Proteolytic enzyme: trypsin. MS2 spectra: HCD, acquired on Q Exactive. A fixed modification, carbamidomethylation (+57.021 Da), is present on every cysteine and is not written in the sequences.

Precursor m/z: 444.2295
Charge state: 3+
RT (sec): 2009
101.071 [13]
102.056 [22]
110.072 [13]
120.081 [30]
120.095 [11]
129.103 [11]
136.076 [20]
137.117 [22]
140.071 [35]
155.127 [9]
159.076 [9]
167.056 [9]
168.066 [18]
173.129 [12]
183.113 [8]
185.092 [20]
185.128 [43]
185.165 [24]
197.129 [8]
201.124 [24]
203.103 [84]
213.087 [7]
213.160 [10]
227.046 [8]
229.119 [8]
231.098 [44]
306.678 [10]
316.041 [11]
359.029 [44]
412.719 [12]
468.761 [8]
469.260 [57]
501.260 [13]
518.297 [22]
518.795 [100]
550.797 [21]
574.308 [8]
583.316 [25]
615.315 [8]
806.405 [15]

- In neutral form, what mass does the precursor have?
  1329.667 Da, calculated as (m/z − 1.00728) × 3.

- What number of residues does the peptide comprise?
  Residue count: 10.

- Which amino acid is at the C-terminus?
  That is arginine (R).

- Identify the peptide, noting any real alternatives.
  {"TEVLM[+15.9949]ENFR[+10.0083]R[+10.0083]": "confident"}

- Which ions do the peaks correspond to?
  518.795 y8-CH4SO^2 | 203.103 a2 | 469.260 y7-CH4SO^2 | 231.098 b2 | 185.128 y1 | 120.081 F immonium | 583.316 y9-CH4SO^2 | 102.056 E immonium | 550.797 y8^2 | 501.260 y7^2 | 306.678 y4^2 | 615.315 y9^2 | 213.087 b2-H2O